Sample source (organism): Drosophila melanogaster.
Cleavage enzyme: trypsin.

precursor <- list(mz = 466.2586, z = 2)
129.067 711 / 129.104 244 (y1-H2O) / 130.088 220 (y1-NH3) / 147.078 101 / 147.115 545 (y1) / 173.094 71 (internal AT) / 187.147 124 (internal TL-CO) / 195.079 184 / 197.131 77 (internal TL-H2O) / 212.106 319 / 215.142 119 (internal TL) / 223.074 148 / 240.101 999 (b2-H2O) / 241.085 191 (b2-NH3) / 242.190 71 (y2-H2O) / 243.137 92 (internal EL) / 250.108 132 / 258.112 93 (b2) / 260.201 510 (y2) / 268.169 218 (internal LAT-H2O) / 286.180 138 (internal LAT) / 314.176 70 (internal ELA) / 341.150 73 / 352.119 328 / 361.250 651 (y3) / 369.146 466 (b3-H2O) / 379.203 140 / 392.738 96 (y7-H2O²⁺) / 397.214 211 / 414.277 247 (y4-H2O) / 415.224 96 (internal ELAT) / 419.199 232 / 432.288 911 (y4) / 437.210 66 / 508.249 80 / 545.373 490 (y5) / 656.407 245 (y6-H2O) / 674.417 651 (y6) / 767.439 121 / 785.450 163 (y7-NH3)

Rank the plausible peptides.
#1 EQELATLK - 99%

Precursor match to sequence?
By calculation the m/z is 466.2584, which means an error of +0.5 ppm.

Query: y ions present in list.
y1, y2, y3, y4, y5 and y6.

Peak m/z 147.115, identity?
What appears at m/z 147.115 is y1, namely the last residue (K), charge 1+.

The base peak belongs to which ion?
Assignment for m/z 240.101: b2-H2O, i.e. the first 2 residues (EQ), charge 1+ after loss of water.